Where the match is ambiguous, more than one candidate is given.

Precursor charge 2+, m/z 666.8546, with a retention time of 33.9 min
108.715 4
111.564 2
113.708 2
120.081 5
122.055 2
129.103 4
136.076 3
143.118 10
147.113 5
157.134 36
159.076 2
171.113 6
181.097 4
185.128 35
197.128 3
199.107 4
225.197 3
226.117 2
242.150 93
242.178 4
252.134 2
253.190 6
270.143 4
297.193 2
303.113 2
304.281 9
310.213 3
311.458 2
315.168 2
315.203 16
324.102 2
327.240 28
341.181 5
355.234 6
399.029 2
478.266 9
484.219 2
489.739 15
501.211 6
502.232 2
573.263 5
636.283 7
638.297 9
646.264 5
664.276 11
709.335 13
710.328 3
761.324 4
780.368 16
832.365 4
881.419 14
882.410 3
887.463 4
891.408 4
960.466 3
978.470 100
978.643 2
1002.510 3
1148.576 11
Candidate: AIGLPTAAC[Carbamidomethyl]YPAK
Probability correct: 0.99
Modified residues: carbamidomethylation on C9
Calculated monoisotopic mass: 1331.6908 Da
Backbone bonds with an ion: 10 of 12
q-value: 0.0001
Taxon: Toxoplasma gondii
Precursor neutral mass: 1331.695 Da
Order not shown by the fragments: A1-I2, P11-A12
Peak assignments: 129.103 = y1-H2O; 136.076 = Imm-Y; 143.118 = int. IG-CO; 147.113 = y1; 157.134 = a2; 171.113 = int. IG; 181.097 = int. PT-H2O; 185.128 = b2; 199.107 = int. PT; 242.150 = b3; 252.134 = int. PTA-H2O; 270.143 = int. PTA; 297.193 = y3-H2O; 303.113 = int. AAC[Carbamidomethyl]; 315.203 = y3; 324.102 = int. C[Carbamidomethyl]Y; 327.240 = a4; 341.181 = int. PTAA; 355.234 = b4; 478.266 = y4; 489.739 = y9^2+; 501.211 = int. PTAAC[Carbamidomethyl]; 638.297 = y5; 664.276 = int. PTAAC[Carbamidomethyl]Y; 709.335 = y6; 780.368 = y7; 881.419 = y8; 960.466 = y9-H2O; 978.470 = y9; 1148.576 = y11

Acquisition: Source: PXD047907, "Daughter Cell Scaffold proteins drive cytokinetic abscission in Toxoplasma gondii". Taxonomy: Toxoplasma gondii GT1. Sample details: material: tachyzoites. Enzyme: trypsin. Acquired on Q Exactive.